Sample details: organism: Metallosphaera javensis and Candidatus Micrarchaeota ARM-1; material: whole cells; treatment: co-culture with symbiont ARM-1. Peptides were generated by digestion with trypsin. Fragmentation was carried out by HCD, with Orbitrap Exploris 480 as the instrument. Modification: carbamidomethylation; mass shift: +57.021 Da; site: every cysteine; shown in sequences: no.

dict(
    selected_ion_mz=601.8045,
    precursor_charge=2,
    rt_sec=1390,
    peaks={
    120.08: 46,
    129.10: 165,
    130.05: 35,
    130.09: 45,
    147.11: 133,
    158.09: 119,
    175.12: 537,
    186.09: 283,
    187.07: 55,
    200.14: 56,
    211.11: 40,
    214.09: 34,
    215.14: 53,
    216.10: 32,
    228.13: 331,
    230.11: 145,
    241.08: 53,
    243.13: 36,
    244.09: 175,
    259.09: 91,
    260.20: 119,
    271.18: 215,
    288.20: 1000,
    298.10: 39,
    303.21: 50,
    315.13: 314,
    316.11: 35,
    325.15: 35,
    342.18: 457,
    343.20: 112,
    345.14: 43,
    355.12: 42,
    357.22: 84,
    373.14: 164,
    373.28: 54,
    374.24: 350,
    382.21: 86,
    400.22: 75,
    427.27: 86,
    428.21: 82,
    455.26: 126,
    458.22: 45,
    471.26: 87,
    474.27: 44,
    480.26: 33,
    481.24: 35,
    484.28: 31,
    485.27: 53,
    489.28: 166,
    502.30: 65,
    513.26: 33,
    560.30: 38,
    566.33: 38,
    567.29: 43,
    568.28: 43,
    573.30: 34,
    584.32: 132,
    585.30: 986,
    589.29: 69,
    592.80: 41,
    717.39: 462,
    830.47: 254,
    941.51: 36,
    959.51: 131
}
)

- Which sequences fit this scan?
  GGEEIDLGERK
Confidence in the match: 0.99

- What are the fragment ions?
  y1-H2O: 129.10
y1-NH3: 130.09
y1: 147.11
a3: 216.10
b3: 244.09
internal GEE-H2O: 298.10
y2: 303.21
internal GEE: 316.11
a4: 345.14
b4-H2O: 355.12
b4: 373.14
y8-H2O++: 471.26
y8++: 480.26
y4: 489.28
y10++: 573.30
parent-H2O++: 592.80
y6: 717.39
y7: 830.47
y8-H2O: 941.51
y8: 959.51

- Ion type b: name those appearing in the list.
  b3 and b4.